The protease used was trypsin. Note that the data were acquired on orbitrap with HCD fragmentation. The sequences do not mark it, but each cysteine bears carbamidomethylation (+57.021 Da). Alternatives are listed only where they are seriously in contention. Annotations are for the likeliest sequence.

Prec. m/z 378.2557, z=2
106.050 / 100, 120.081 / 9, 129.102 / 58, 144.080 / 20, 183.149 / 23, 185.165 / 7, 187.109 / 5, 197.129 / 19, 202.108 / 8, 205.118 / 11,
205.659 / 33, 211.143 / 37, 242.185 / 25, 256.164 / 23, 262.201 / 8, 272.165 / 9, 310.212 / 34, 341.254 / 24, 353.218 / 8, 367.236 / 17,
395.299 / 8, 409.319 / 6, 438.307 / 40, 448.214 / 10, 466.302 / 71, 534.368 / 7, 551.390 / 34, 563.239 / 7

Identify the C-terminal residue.
Serine, written S.

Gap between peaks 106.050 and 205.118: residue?
The interval measures 99.068 and matches valine (V), residue mass 99.068.

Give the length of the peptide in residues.
It contains 7 residues.

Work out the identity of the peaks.
106.05	y1+
205.12	y2+
242.19	b2+
341.25	b3+
438.31	b4+
551.39	b5+
187.11	y2-H2O+
211.14	b4-NH3++
534.37	b5-NH3+
197.13	internal-VP
310.21	internal-VPL

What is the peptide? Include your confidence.
LKVPLVS, probability 98%

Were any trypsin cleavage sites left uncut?
Cleavage was missed after K2, for a total of 1.

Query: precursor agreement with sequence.
The computed m/z is 378.2549; the error is therefore +2.1 ppm.